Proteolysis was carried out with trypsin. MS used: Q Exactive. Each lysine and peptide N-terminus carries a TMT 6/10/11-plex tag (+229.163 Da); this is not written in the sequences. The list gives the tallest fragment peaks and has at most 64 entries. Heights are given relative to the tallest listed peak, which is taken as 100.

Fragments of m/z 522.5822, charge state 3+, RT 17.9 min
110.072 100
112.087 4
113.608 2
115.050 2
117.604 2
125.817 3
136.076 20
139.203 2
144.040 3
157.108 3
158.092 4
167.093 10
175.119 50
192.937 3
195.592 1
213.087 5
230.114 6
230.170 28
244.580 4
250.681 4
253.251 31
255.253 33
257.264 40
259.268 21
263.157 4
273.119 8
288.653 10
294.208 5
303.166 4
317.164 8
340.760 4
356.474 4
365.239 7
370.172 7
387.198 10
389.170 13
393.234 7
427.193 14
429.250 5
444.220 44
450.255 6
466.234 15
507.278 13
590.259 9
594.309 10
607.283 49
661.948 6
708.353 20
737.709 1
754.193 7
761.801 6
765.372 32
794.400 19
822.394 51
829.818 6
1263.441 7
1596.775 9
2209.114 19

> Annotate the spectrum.
175.119 -> y1+; 387.198 -> y3+; 444.220 -> y4+; 607.283 -> y5+; 393.234 -> b1+; 450.255 -> b2+; 507.278 -> b3+; 594.309 -> b4+; 708.353 -> b6+; 765.372 -> b7+; 822.394 -> b8+; 157.108 -> y1-H2O+; 158.092 -> y1-NH3+; 273.119 -> y2-NH3+; 370.172 -> y3-NH3+; 427.193 -> y4-NH3+; 590.259 -> y5-NH3+; 365.239 -> a1+; 794.400 -> a8+; 115.050 -> GG internal; 213.087 -> PD internal; 110.072 -> Imm-H; 112.087 -> Imm-R-NH3; 136.076 -> Imm-Y; 230.170 -> whole tag

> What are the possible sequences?
YGGSGGGGHYGPDR (99%)

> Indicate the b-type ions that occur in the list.
b1, b2, b3, b4, b6, b7 and b8.

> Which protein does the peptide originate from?
Glycine-rich RNA-binding protein rz1a (KIW84_072465, A0A9D4VL16, Pisum sativum), residues 159 to 172.

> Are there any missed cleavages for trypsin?
There are none.